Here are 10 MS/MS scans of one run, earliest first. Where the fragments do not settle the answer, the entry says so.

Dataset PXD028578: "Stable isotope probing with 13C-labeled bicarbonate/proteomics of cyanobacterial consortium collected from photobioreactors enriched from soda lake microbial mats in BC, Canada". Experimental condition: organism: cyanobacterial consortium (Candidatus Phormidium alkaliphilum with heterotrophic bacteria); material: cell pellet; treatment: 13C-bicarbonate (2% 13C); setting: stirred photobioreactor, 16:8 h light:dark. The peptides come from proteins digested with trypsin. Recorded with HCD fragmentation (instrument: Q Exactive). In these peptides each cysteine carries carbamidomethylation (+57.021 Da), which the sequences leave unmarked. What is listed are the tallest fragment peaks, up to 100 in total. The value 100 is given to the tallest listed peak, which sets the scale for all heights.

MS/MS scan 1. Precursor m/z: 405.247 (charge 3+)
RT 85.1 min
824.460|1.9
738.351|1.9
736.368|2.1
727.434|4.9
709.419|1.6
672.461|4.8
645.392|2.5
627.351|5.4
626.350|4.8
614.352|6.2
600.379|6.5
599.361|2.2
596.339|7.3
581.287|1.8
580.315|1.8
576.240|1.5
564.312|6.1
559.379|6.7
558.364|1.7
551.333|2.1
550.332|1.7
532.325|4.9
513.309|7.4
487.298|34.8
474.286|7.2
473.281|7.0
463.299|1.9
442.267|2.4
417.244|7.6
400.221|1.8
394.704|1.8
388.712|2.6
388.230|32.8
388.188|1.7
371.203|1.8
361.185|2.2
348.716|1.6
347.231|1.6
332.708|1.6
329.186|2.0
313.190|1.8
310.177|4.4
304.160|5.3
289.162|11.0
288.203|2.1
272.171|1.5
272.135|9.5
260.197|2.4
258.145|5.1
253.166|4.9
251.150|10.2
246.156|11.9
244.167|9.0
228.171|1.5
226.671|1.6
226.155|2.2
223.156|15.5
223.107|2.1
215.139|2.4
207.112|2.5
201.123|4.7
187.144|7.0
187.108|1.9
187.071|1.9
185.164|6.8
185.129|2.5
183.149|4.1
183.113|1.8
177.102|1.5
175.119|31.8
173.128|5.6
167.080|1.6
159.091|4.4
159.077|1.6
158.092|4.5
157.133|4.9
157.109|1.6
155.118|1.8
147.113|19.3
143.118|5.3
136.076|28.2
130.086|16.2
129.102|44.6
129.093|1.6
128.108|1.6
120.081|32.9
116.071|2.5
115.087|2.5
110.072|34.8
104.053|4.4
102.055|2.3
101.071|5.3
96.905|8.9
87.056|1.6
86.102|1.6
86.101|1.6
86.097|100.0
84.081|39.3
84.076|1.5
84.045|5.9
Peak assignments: 175.119 (y1+ +R), 289.162 (y2+ +N), 388.230 (y3+ +V), 487.298 (y4+ +V), 600.379 (y5+ +L), 258.145 (b2+ +KE), 329.186 (b3+ +A), 442.267 (b4+ +L), 513.309 (b5+ +A), 614.352 (b6+ +T), 727.434 (b7+ +L), 157.109 (y1-H2O+), 158.092 (y1-NH3+), 272.135 (y2-NH3+), 371.203 (y3-NH3+), 596.339 (b6-H2O+), 709.419 (b7-H2O+), 313.190 (int VVN), 84.045 (Imm-E-H2O), 84.081 (Imm-K-NH3), 86.097 (Imm-L/I), 87.056 (Imm-N), 102.055 (Imm-E)
Peptide: KEALATLVVNR - very high
Elemental formula: C53H96N16O16
Calculated monoisotopic mass: 1212.7190 Da
Measured neutral mass: 1212.719 Da
Peptide ends: one end was not made by the enzyme

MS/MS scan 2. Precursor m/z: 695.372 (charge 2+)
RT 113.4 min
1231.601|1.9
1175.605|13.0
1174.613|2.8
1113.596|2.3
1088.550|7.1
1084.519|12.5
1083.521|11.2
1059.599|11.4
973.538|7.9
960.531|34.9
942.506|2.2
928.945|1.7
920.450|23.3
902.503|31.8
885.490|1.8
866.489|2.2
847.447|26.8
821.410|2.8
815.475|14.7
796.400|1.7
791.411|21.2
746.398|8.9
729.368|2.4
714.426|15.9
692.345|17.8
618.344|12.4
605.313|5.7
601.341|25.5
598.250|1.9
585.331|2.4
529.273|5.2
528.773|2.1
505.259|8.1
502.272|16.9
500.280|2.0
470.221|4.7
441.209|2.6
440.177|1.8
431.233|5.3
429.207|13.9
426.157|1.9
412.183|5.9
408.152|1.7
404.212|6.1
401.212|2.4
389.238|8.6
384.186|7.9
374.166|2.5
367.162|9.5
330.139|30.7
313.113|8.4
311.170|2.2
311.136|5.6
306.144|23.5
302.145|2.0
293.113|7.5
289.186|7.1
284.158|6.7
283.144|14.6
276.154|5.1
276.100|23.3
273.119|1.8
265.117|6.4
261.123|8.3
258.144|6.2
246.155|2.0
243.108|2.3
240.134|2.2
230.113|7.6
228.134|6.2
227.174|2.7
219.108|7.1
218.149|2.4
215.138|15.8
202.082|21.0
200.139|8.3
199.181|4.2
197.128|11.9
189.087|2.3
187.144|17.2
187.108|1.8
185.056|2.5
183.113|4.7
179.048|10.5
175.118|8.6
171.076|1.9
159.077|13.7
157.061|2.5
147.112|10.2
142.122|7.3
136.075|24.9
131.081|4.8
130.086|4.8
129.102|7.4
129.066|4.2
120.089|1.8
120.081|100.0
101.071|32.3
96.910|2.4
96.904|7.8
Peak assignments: 147.112 (y1+ +K), 218.149 (y2+ +A), 289.186 (y3+ +A), 404.212 (y4+ +D), 505.259 (y5+ +T), 618.344 (y6+ +L), 746.398 (y7+ +Q), 847.447 (y8+ +T), 960.531 (y9+ +L), 1059.599 (y10+ +V), 202.082 (b2+ +SN), 330.139 (b3+ +Q), 429.207 (b4+ +V), 129.102 (y1-H2O+), 130.086 (y1-NH3+), 200.139 (y2-H2O+), 729.368 (y7-NH3+), 585.331 (y11-H2O++), 185.056 (b2-NH3+), 313.113 (b3-NH3+), 412.183 (b4-NH3+), 1083.521 (b10-NH3+), 302.145 (a3+), 401.212 (a4+), 101.071 (Imm-Q), 1084.519 (b10-NH3+ 13C)
Peptide: SNQVLTQLTDAAK at M+1 - very high
Elemental formula: C58H101N17O22
Calculated monoisotopic mass: 1387.7307 Da
Measured neutral mass: 1388.729 Da (M+1 peak)

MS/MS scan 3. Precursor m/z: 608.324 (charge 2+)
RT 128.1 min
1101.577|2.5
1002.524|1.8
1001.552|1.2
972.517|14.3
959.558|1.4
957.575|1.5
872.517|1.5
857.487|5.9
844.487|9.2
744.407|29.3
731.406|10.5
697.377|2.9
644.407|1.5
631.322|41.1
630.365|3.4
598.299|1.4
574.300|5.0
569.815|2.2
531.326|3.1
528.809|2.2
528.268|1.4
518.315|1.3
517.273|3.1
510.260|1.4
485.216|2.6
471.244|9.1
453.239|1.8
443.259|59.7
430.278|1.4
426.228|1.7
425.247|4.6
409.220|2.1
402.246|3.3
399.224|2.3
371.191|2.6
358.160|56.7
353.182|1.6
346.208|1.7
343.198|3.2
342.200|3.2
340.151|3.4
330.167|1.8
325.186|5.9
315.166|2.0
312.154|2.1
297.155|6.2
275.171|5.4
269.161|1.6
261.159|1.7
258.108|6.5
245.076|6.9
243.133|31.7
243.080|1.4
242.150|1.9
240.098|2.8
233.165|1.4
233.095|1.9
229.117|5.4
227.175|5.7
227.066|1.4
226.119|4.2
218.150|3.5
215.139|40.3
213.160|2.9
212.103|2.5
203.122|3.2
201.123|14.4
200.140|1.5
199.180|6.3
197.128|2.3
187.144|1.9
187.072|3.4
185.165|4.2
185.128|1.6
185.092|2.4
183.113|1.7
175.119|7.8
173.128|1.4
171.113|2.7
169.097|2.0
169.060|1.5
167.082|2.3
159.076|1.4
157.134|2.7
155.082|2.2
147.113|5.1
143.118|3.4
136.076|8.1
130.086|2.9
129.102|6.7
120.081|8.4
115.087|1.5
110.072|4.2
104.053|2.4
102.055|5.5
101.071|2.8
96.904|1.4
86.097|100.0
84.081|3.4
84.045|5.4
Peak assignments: 147.113 (y1+ +K), 218.150 (y2+ +A), 275.171 (y3+ +G), 346.208 (y4+ +A), 443.259 (y5+ +P), 574.300 (y6+ +M), 631.322 (y7+ +G), 744.407 (y8+ +L), 857.487 (y9+ +I), 972.517 (y10+ +D), 243.133 (b2+ +IE), 358.160 (b3+ +D), 471.244 (b4+ +I), 129.102 (y1-H2O+), 130.086 (y1-NH3+), 200.140 (y2-H2O+), 201.123 (y2-NH3+), 340.151 (b3-H2O+), 215.139 (a2+), 330.167 (a3+), 143.118 (int LG-CO), 169.097 (int PA), 171.113 (int LG), 199.180 (int IL-CO), 226.119 (int PAG), 227.066 (int ED-H2O), 227.175 (int IL), 229.117 (int DI), 245.076 (int ED), 297.155 (int PAGA), 342.200 (int DIL), 399.224 (int DILG), 84.045 (Imm-E-H2O), 84.081 (Imm-K-NH3), 86.097 (Imm-L/I), 102.055 (Imm-E), 104.053 (Imm-M)
Peptide: IEDILGMPAGAK at M+1 - very high
Elemental formula: C53H91N13O17S
Calculated monoisotopic mass: 1213.6377 Da
Measured neutral mass: 1214.633 Da (M+1 peak)

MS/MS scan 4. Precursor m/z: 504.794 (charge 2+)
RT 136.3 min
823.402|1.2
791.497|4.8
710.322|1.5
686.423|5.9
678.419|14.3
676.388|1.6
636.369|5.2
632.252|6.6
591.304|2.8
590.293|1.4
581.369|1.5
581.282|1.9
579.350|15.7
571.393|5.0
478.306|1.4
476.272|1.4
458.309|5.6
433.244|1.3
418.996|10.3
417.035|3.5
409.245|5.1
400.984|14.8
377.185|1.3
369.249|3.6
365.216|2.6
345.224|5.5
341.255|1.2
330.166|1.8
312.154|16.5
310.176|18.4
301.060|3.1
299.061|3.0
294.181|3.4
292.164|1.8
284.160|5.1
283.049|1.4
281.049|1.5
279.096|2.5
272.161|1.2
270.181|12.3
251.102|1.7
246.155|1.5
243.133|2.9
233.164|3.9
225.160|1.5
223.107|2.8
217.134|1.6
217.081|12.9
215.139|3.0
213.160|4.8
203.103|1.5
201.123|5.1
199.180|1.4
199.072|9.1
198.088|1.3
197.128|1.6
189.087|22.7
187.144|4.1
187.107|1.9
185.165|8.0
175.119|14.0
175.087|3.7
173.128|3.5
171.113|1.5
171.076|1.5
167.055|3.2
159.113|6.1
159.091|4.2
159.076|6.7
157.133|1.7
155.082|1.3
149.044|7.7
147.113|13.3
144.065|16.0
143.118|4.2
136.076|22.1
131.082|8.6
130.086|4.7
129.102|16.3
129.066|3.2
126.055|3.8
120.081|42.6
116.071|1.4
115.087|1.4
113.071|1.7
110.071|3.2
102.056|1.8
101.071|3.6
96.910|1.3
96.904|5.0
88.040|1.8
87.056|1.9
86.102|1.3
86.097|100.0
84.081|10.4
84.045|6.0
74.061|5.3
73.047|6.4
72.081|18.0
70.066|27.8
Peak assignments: 147.113 (y1+ +K), 310.176 (y2+ +Y), 409.245 (y3+ +V), 579.350 (y5+ +GL), 678.419 (y6+ +V), 791.497 (y7+ +I), 217.081 (b2+ +DT), 330.166 (b3+ +I), 129.102 (y1-H2O+), 130.086 (y1-NH3+), 292.164 (y2-H2O+), 199.072 (b2-H2O+), 312.154 (b3-H2O+), 88.040 (a1+), 189.087 (a2+), 143.118 (int GL-CO), 171.113 (int GL), 185.165 (int IV-CO), 187.144 (int TI-CO), 197.128 (int TI-H2O), 213.160 (int IV), 215.139 (int TI), 270.181 (int IVG), 369.249 (int VGLV), 433.244 (int GLVY), 72.081 (Imm-V), 74.061 (Imm-T), 84.081 (Imm-K-NH3), 86.097 (Imm-L/I), 136.076 (Imm-Y)
Peptide: DTIVGLVYK at M+1 - very high
Elemental formula: C47H78N10O14
Calculated monoisotopic mass: 1006.5699 Da
Measured neutral mass: 1007.573 Da (M+1 peak)

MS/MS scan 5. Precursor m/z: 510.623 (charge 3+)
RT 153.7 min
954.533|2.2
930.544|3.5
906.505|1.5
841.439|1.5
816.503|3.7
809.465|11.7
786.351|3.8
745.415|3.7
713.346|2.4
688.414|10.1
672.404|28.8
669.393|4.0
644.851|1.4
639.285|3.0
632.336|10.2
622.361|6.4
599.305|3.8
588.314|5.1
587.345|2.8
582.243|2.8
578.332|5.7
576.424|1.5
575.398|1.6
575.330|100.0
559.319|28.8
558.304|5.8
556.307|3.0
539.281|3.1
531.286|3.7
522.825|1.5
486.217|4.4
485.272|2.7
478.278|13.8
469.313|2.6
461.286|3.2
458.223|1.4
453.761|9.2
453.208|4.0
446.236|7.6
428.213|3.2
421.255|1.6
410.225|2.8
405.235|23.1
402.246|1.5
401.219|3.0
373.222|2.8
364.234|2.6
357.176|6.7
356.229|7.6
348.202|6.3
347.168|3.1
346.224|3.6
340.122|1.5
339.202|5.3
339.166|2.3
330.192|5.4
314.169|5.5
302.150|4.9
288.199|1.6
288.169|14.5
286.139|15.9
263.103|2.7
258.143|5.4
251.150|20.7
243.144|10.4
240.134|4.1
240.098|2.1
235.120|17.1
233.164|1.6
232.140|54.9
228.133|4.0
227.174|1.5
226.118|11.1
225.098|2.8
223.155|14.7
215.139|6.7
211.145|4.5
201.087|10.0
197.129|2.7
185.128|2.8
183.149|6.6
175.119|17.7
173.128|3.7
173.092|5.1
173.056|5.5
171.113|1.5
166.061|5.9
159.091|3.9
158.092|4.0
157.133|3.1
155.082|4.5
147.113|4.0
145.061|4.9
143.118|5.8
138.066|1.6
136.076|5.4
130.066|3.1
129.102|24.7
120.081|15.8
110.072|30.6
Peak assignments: 175.119 (y1+ +R), 421.255 (y3+ +FV), 478.278 (y4+ +G), 575.330 (y5+ +P), 288.169 (y5++), 688.414 (y6+ +I), 816.503 (y7+ +K), 930.544 (y8+ +N), 622.361 (y11++ +AEL), 173.056 (b2+ +DG), 286.139 (b3+ +L), 357.176 (b4+ +A), 486.217 (b5+ +E), 599.305 (b6+ +L), 713.346 (b7+ +N), 841.439 (b8+ +K), 954.533 (b9+ +I), 158.092 (y1-NH3+), 558.304 (y5-NH3+), 578.332 (y10-NH3++), 339.166 (b4-H2O+), 145.061 (a2+), 258.143 (a3+), 458.223 (a5+), 302.150 (int PGF), 314.169 (int LAE), 356.229 (int LNK), 401.219 (int PGFV), 428.213 (int AELN), 469.313 (int LNKI), 485.272 (int ELNK), 120.081 (Imm-F)
Peptide: DGLAELNKIPGFVR at M+1 - very high
Elemental formula: C69H113N19O20
Calculated monoisotopic mass: 1527.8409 Da
Measured neutral mass: 1528.847 Da (M+1 peak)

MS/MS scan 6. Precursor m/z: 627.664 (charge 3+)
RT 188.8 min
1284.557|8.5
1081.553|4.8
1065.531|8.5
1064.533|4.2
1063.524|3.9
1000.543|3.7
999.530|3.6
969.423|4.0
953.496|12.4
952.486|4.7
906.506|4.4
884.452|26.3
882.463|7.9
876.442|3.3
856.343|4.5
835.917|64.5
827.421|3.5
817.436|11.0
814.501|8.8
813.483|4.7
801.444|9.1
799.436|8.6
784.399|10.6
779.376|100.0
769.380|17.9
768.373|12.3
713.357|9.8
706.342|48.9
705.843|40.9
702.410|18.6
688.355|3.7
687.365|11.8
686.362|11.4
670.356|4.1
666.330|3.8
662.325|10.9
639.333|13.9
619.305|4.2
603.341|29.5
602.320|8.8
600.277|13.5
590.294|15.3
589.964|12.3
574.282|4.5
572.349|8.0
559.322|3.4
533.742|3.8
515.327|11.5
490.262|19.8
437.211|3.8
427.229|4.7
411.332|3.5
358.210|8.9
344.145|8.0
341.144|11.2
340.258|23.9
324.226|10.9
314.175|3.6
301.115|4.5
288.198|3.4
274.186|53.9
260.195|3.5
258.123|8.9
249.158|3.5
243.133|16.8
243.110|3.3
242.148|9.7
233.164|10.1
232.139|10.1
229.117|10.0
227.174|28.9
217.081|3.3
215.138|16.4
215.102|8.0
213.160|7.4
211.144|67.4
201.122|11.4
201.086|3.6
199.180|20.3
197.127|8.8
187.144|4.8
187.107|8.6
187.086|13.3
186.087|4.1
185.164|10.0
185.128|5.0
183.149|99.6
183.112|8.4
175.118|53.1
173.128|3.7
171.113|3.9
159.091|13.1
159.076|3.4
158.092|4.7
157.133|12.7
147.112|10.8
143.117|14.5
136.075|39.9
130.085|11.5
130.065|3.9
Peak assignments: 175.118 (y1+ +R), 274.186 (y2+ +V), 490.262 (y4+ +SE), 603.341 (y5+ +L), 702.410 (y6+ +V), 1064.533 (y9+ +PQD(na)), 662.325 (y12++ +AST), 705.843 (y13++ +S), 779.376 (y14++ +F), 835.917 (y15++ +L), 884.452 (y16++ +P), 589.964 (y16+++), 211.144 (b2+ +LP), 324.226 (b3+ +L), 817.436 (b8+), 158.092 (y1-NH3+), 574.282 (y10-H2O++), 799.436 (b8-H2O+), 183.149 (a2+), 159.076 (int SA), 173.128 (int LS-CO), 183.112 (int LS-H2O), 185.164 (int VL-CO), 201.122 (int LS), 213.160 (int VL), 217.081 (int SE), 229.117 (int EV), 358.210 (int PLF), 590.294 (y16+++ 13C), 706.342 (y13++ 13C)
Peptide: LPLFSASTPQDVLSEVR with a sodium ion in place of a proton (+21.982 Da) (unlocalised) - high
Measured neutral mass: 1879.970 Da

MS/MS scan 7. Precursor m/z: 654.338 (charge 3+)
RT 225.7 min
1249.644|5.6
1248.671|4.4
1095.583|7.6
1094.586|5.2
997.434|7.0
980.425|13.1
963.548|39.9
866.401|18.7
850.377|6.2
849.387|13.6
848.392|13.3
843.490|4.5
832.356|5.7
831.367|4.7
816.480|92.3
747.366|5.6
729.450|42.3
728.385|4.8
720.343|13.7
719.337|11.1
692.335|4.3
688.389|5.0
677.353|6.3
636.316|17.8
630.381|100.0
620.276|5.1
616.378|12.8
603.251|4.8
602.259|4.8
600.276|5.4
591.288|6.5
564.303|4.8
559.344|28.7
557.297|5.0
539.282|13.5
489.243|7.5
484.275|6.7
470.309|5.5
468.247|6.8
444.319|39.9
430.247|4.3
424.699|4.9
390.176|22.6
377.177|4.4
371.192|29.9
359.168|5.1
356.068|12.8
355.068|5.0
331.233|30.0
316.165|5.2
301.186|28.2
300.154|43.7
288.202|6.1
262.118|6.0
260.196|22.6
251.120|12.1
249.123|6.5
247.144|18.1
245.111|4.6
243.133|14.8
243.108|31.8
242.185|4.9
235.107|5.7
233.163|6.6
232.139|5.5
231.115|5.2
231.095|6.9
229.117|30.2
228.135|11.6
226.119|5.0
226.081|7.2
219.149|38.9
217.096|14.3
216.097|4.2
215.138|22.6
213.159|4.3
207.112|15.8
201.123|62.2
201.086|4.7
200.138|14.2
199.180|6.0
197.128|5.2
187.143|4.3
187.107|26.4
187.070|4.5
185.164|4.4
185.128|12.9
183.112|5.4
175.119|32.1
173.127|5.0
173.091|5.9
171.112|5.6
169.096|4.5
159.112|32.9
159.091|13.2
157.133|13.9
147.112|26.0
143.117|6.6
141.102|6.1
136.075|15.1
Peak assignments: 147.112 (y1+ +K), 260.196 (y2+ +L), 331.233 (y3+ +A), 444.319 (y4+ +L), 559.344 (y5+ +D), 630.381 (y6+ +A), 729.450 (y7+ +V), 816.480 (y8+ +S), 963.548 (y9+ +F), 1094.586 (y10+ +M), 247.144 (b2+ +VF), 489.243 (b4+ +NQ), 636.316 (b5+ +F), 866.401 (b7+ +TE), 997.434 (b8+ +M), 242.185 (y2-H2O+), 539.282 (y10-NH3++), 848.392 (b7-H2O+), 980.425 (b8-NH3+), 219.149 (a2+), 143.117 (int VA-CO), 157.133 (int LA-CO), 159.112 (int SV-CO), 169.096 (int SV-H2O), 171.112 (int VA), 185.128 (int LA), 187.070 (int AD), 187.107 (int SV), 201.123 (int DL-CO), 207.112 (int FS-CO), 217.096 (int FS-H2O), 229.117 (int DL), 231.095 (int TE), 235.107 (int FS), 243.108 (int NQ), 249.123 (int FT), 262.118 (int FN), 300.154 (int ADL), 371.192 (int ADLA), 390.176 (int FNQ), 1095.583 (y10+ 13C)
Peptide: VFNQFTEMFSVADLALK at M+1 - very high
Elemental formula: C91H138N20O26S
Calculated monoisotopic mass: 1958.9812 Da
Measured neutral mass: 1959.992 Da (M+1 peak)

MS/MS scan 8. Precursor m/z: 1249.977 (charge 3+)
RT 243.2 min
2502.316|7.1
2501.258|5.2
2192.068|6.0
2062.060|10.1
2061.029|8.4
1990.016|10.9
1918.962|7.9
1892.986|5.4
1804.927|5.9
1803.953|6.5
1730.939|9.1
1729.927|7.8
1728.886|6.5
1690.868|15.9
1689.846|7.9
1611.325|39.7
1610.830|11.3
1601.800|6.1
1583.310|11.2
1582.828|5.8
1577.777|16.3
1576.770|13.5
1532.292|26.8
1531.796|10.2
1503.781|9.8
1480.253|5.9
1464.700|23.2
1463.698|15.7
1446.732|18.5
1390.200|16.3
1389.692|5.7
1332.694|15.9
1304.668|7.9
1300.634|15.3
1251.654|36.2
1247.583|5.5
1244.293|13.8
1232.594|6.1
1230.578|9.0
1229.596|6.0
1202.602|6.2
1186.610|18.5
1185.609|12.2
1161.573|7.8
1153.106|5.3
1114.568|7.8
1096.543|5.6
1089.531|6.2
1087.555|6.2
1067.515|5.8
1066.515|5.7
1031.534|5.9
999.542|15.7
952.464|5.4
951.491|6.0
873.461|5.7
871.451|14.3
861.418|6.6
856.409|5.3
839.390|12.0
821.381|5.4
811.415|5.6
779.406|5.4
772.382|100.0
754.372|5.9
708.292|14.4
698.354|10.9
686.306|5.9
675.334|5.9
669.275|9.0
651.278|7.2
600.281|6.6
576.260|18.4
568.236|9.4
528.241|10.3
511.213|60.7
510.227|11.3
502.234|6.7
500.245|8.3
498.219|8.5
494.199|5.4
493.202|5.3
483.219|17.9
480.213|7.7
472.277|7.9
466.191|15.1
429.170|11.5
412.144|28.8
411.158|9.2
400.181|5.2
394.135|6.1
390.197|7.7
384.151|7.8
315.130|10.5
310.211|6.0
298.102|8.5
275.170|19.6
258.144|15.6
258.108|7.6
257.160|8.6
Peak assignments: 275.170 (y2+ +QK), 390.197 (y3+ +D), 576.260 (y5+ +GE), 675.334 (y6+ +V), 772.382 (y7+ +P), 871.451 (y8+ +V), 999.542 (y9+ +K), 1114.568 (y10+ +D), 1185.609 (y11+ +A), 1300.634 (y12+ +D), 1463.698 (y13+ +Y), 1576.770 (y14+ +L), 1689.846 (y15+ +L), 1389.692 (y25++), 315.130 (b3+ +QGE), 429.170 (b4+ +N), 528.241 (b5+ +V), 686.306 (b7+ +GT), 856.409 (b9+ +GL), 1247.583 (b12+ +LDY), 257.160 (y2-H2O+), 258.144 (y2-NH3+), 754.372 (y7-H2O+), 1096.543 (y10-H2O+), 1601.800 (y30-NH3++), 298.102 (b3-NH3+), 411.158 (b4-H2O+), 412.144 (b4-NH3+), 510.227 (b5-H2O+), 511.213 (b5-NH3+), 568.236 (b6-NH3+), 669.275 (b7-NH3+), 839.390 (b9-NH3+), 951.491 (b10-H2O+), 952.464 (b10-NH3+), 1066.515 (b11-H2O+), 1577.777 (b30-NH3++), 500.245 (a5+), 258.108 (int AAD), 310.211 (int PVL), 400.181 (int GENV), 498.219 (int PVGED), 1067.515 (b11-H2O+ 13C), 1186.610 (y11+ 13C), 1390.200 (y25++ 13C), 1464.700 (y13+ 13C)
Peptide: QGENVGTGLLDYPVLMAADILLYDADKVPVGEDQK at M+1 - high
Elemental formula: C166H264N40O56S
Calculated monoisotopic mass: 3745.8761 Da
Measured neutral mass: 3746.909 Da (M+1 peak)

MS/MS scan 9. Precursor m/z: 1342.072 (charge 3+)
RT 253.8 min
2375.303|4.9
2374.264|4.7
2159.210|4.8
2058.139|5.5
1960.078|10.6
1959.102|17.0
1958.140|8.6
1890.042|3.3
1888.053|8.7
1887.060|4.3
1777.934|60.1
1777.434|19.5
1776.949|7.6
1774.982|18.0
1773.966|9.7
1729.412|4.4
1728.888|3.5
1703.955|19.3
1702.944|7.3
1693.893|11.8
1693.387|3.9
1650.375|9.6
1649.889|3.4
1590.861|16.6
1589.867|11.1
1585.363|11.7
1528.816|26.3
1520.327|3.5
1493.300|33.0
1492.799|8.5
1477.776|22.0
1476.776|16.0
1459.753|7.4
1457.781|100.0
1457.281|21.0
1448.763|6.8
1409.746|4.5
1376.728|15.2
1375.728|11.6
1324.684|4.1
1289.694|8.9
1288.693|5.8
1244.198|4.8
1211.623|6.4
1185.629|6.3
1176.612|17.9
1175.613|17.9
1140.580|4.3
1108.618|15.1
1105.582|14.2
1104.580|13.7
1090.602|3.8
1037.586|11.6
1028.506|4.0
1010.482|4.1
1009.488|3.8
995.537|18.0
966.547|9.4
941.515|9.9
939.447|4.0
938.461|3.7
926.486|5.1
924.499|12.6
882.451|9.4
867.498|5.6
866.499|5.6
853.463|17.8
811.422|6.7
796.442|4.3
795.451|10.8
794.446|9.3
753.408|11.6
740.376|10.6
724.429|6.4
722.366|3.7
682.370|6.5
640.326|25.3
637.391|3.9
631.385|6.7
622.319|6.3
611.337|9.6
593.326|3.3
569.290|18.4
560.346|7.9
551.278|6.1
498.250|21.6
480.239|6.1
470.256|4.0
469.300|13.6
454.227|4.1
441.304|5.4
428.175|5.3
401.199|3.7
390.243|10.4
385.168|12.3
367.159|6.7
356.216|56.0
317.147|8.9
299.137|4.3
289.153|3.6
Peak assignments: 390.243 (y3+ +SKR), 560.346 (y5+ +GI), 631.385 (y6+ +A), 794.446 (y7+ +Y), 941.515 (y8+ +F), 1104.580 (y9+ +Y), 1175.613 (y10+ +A), 1288.693 (y11+ +L), 1375.728 (y12+ +S), 1476.776 (y13+ +T), 1589.867 (y14+ +L), 1702.944 (y15+ +L), 1773.966 (y16+ +A), 1887.060 (y17+ +L), 2374.264 (y22+), 1244.198 (y23++ +I), 1457.781 (y27++), 1493.300 (y28++ +A), 1528.816 (y29++ +A), 1585.363 (y30++ +L), 1649.889 (y31++ +E), 1693.387 (y32++ +S), 1728.888 (y33++ +A), 1777.434 (y34++ +P), 356.216 (b3+ +LIE), 469.300 (b4+ +L), 637.391 (b6+ +PA), 724.429 (b7+ +S), 853.463 (b8+ +E), 966.547 (b9+ +L), 1037.586 (b10+ +A), 1108.618 (b11+ +A), 924.499 (y8-NH3+), 1459.753 (y13-NH3+), 1448.763 (y27-H2O++), 1090.602 (b11-H2O+), 441.304 (a4+), 385.168 (int PASE), 401.199 (int ASEL), 428.175 (int PTND), 498.250 (int PASEL), 569.290 (int PASELA), 795.451 (y7+ 13C), 1105.582 (y9+ 13C), 1176.612 (y10+ 13C), 1289.694 (y11+ 13C), 1376.728 (y12+ 13C), 1477.776 (y13+ 13C), 1590.861 (y14+ 13C), 1693.893 (y32++ 13C), 1703.955 (y15+ 13C), 1774.982 (y16+ 13C), 1777.934 (y34++ 13C), 1888.053 (y17+ 13C)
Peptide: LIELPASELAAPTNDIN(deam)TTVALALLTSLAYFYAGISKR at M+2 - moderate; else LIELPASELAAPTN(deam)DINTTVALALLTSLAYFYAGISKR at M+2 - very low
Measured neutral mass: 4023.194 Da (M+2 peak)

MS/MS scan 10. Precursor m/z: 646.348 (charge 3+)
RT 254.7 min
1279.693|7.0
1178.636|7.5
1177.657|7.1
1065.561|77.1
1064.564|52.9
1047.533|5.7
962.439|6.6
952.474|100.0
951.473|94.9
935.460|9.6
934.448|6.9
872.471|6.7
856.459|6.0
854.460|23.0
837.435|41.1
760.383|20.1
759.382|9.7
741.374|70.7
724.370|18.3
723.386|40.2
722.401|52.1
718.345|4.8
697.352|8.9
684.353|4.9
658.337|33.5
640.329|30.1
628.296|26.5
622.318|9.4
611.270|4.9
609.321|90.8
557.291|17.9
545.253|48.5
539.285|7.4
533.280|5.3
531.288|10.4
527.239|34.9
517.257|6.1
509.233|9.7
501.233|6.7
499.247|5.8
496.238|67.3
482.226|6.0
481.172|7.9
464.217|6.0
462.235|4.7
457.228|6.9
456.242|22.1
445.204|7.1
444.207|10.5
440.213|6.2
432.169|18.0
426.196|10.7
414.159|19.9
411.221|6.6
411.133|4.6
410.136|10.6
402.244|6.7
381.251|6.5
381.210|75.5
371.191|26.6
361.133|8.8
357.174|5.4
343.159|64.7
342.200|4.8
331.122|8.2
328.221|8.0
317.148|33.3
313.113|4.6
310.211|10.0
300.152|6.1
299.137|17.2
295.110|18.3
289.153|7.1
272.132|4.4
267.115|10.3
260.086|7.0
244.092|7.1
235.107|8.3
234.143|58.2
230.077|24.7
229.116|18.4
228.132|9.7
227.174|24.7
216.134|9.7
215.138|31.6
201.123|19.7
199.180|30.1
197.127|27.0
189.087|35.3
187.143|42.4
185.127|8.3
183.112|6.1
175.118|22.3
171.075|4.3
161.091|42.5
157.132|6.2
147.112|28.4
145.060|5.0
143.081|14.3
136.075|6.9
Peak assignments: 147.112 (y1+ +K), 234.143 (y2+ +S), 381.210 (y3+ +F), 496.238 (y4+ +D), 609.321 (y5+ +L), 722.401 (y6+ +I), 837.435 (y7+ +D), 951.473 (y8+ +N), 1064.564 (y9+ +I), 1177.657 (y10+ +I), 189.087 (b2+ +TS), 361.133 (b4+ +GD), 432.169 (b5+ +A), 545.253 (b6+ +L), 658.337 (b7+ +L), 759.382 (b8+ +T), 872.471 (b9+ +I), 216.134 (y2-H2O+), 934.448 (y8-NH3+), 1047.533 (y9-NH3+), 171.075 (b2-H2O+), 414.159 (b5-H2O+), 527.239 (b6-H2O+), 741.374 (b8-H2O+), 854.460 (b9-H2O+), 161.091 (a2+), 517.257 (a6+), 640.329 (prec-NH3+++), 145.060 (int SG), 157.132 (int AL-CO), 185.127 (int AL), 187.143 (int LT-CO), 197.127 (int LT-H2O), 199.180 (int LL-CO), 201.123 (int DI-CO), 215.138 (int LT), 227.174 (int LL), 228.132 (int IN), 229.116 (int DI), 230.077 (int ND), 235.107 (int FS), 244.092 (int GDA), 260.086 (int SGD), 300.152 (int DAL), 310.211 (int LLT-H2O), 328.221 (int LLT), 331.122 (int SGDA), 342.200 (int DIL), 343.159 (int IND), 357.174 (int GDAL), 456.242 (int IIND), 457.228 (int DILD), 760.383 (b8+ 13C), 952.474 (y8+ 13C), 1065.561 (y9+ 13C)
Peptide: TSGDALLTIINDILDFSK at M+1 - very high
Elemental formula: C86H142N20O30
Calculated monoisotopic mass: 1935.0201 Da
Measured neutral mass: 1936.022 Da (M+1 peak)